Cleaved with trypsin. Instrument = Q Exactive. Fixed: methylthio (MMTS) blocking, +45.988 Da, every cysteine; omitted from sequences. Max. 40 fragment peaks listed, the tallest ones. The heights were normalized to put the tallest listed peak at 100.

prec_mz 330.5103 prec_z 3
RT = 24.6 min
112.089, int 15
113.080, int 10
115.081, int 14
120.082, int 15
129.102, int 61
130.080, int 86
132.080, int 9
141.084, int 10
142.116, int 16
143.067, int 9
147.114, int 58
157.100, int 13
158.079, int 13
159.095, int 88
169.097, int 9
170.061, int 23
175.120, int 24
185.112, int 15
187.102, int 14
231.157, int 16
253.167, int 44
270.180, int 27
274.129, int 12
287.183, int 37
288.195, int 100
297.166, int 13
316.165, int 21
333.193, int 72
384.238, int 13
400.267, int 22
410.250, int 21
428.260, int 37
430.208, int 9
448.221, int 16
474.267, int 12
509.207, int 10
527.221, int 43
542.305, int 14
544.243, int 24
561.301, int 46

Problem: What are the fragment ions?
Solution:
- y(1)-H2O, 129.10
- y(1), 147.11
- b(2)-NH3, 253.17
- y(2)-NH3, 316.17
- y(2), 333.19
- a(4), 400.27
- b(4)-H2O, 410.25
- b(4), 428.26
- y(3)-H2O, 430.21
- y(3), 448.22
- b(5), 542.31
- y(4)-H2O, 544.24

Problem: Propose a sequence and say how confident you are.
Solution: IRGTNDWK
Reliability: 98%

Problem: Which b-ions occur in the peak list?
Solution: b4 and b5.

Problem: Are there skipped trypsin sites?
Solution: After R2; 1 in total.

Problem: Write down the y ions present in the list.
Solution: y1, y2 and y3.